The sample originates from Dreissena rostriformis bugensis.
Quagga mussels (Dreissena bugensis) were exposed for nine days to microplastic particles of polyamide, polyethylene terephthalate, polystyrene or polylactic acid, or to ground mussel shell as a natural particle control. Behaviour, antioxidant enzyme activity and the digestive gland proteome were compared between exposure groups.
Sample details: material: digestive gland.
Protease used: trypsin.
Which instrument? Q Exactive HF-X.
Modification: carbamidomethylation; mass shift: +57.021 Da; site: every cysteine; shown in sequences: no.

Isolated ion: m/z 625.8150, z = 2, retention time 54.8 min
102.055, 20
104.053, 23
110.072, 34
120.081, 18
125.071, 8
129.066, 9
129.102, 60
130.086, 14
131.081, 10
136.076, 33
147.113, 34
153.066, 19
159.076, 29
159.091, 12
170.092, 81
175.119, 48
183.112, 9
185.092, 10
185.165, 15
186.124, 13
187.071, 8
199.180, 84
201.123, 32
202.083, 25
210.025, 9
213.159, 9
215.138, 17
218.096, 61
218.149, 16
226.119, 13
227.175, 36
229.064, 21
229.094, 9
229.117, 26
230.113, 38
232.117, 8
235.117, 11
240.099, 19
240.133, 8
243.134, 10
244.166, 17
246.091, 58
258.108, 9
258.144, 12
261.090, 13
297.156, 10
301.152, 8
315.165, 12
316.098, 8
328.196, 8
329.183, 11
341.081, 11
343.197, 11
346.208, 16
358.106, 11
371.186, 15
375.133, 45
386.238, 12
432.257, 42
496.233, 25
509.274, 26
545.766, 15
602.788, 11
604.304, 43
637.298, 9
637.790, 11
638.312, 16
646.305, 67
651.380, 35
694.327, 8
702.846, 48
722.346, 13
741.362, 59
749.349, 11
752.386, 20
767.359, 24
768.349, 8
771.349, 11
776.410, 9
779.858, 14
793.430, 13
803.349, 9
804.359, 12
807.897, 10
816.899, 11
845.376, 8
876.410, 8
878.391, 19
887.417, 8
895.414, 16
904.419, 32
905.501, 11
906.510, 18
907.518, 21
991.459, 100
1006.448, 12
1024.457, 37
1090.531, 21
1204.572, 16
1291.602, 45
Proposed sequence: LLEQEEYQAK
Certainty: 99%
Modified residues: none
Molecular formula: C55H87N13O20
Theoretical neutral mass: 1249.6190 Da
Explained intensity: 24%
Bond coverage: 8 of 9
Precursor neutral mass: 1249.615 Da
Order not shown by the fragments: none
Fragment annotation: y(1) +K at 147.11 | y(2) +A at 218.15 | y(3) +Q at 346.21 | y(4) +Y at 509.27 | y(5) +E at 638.31 | y(6) +E at 767.36 | y(7) +Q at 895.41 | y(8) +E at 1024.46 | b(2) +LL at 227.18 | y(1)-H2O at 129.10 | y(1)-NH3 at 130.09 | y(2)-NH3 at 201.12 | y(3)-H2O at 328.20 | y(3)-NH3 at 329.18 | y(6)-H2O at 749.35 | y(7)-NH3 at 878.39 | y(8)-H2O at 1006.45 | b(7)-H2O at 887.42 | a(2) at 199.18 | immonium E at 102.06 | immonium Y at 136.08
Further peaks fit a co-eluting peptide: NMEVISNVSYHGDKER/3 at m/z 626.63, with y(1) at 175.12 | b(2) at 246.09 | b(3) at 375.13 | y(3) at 432.26 | y(5) at 604.30 | y(6) at 741.36 | y(8) at 991.46 | y(9) at 1090.53 | y(10) at 1204.57 | y(11) at 1291.60